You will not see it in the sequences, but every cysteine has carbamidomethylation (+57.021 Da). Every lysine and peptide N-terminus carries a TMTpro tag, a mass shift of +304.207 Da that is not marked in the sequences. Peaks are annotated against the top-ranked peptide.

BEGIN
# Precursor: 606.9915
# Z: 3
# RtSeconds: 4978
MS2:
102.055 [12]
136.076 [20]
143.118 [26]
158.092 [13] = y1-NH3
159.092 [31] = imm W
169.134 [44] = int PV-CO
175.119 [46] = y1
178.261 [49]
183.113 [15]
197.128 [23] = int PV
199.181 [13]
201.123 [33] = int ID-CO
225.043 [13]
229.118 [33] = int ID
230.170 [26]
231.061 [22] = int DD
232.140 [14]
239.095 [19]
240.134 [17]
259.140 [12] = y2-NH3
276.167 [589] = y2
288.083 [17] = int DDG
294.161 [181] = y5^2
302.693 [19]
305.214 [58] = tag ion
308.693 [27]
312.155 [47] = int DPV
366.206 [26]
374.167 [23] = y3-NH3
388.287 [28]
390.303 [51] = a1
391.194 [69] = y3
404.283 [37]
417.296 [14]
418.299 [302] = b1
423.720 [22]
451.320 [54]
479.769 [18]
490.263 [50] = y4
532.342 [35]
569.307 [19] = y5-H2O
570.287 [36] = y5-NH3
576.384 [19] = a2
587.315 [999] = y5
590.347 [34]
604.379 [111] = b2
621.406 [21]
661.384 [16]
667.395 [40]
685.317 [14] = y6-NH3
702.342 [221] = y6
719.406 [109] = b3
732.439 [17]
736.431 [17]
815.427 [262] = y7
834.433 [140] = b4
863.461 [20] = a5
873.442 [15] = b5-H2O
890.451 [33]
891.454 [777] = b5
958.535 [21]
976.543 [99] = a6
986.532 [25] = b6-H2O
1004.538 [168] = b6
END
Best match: LWDDGIIDPVDTR (near certain, 99%)
Elemental formula: C75[13C]7H128N18[15N]2O26
Theoretical neutral mass: 1817.9484 Da
Precursor error: +2.3 ppm
Protein match: Methylcrotonoyl-CoA carboxylase beta chain, mitochondrial (Mccc2, Q3ULD5)
Location: 526-538
Organism: Mus musculus
Observed mass: 1817.953 Da
Residues whose order the peaks leave open: none

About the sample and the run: The sample material stems from Mus musculus. Conditions of this sample: material: heart. The proteins had been digested by trypsin. Recorded with HCD fragmentation (instrument: Orbitrap Fusion Lumos).